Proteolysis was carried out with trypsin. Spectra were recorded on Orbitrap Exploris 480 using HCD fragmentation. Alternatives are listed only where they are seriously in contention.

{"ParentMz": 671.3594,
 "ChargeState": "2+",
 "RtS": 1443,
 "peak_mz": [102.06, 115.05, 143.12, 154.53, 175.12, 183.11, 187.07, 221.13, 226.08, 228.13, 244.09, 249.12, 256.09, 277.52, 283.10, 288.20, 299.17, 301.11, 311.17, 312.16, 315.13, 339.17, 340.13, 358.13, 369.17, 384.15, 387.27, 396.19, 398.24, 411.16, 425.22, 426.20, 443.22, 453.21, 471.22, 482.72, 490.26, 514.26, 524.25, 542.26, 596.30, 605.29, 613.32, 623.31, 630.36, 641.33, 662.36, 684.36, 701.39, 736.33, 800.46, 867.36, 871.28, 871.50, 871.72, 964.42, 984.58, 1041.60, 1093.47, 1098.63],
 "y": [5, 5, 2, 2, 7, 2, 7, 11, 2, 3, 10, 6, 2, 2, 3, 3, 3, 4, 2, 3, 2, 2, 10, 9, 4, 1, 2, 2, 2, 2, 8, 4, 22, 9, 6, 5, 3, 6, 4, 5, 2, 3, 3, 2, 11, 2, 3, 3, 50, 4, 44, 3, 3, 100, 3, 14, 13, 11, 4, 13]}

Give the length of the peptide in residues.
14 residues.

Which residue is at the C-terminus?
Arginine (R)

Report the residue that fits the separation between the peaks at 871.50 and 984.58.
The two peaks differ by 113.08; this matches leucine or isoleucine (L/I), residue mass 113.08.

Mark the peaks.
102.06 (immonium E), 115.05 (b2), 175.12 (y1), 187.07 (int GE), 226.08 (b3-H2O), 228.13 (int GGI), 244.09 (b3), 283.10 (b4-H2O), 288.20 (y2), 299.17 (int GGIA), 301.11 (b4), 315.13 (int ANE), 340.13 (b5-H2O), 358.13 (b5), 387.27 (y3), 443.22 (a6), 453.21 (b6-H2O), 471.22 (b6), 514.26 (a7), 524.25 (b7-H2O), 542.26 (b7), 613.32 (y5-NH3), 623.31 (b8-H2O), 630.36 (y5), 641.33 (b8), 662.36 (prec-H2O++), 684.36 (y6-NH3), 701.39 (y6), 800.46 (y7), 871.50 (y8), 984.58 (y9), 1041.60 (y10), 1098.63 (y11)

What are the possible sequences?
* GGEGGIAVANEVIR, 99%
Probably co-isolated: TFEPMMDSEVR (2+, m/z 671.29): 249.12 (b2), 490.26 (y4), 605.29 (y5), 736.33 (y6), 964.42 (y8), 1093.47 (y9)